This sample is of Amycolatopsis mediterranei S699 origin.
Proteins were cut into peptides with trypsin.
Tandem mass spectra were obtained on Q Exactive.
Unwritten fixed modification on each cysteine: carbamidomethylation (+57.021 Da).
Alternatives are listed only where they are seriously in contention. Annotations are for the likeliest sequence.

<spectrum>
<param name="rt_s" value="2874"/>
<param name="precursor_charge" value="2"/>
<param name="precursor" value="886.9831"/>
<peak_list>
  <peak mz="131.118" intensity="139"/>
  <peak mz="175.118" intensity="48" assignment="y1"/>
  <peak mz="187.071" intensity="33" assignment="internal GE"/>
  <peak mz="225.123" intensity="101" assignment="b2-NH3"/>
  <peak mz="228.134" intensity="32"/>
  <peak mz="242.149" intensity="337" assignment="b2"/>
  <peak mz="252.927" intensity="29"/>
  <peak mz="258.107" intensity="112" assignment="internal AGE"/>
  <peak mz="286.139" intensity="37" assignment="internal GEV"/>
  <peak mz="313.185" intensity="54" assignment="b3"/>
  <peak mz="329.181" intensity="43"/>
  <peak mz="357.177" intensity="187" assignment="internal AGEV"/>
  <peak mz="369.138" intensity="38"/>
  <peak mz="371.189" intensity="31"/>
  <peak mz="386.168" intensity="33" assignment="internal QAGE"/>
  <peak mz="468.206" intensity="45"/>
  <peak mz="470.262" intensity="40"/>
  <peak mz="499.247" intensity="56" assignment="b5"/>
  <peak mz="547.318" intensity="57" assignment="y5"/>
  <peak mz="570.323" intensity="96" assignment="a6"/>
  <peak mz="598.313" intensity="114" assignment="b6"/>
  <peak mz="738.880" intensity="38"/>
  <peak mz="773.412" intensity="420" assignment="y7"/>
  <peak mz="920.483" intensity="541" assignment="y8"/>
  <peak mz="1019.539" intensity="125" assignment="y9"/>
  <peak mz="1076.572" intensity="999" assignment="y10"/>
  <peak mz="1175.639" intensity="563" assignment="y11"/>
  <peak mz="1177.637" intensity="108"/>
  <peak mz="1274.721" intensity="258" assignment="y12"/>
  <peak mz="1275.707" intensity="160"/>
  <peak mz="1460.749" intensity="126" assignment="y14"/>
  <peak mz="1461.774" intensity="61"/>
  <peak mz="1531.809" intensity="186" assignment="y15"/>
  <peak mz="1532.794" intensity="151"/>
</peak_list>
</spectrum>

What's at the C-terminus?
R, that is, arginine.

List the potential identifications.
  LQAGEVVGVFPEATISR: very strong, 99%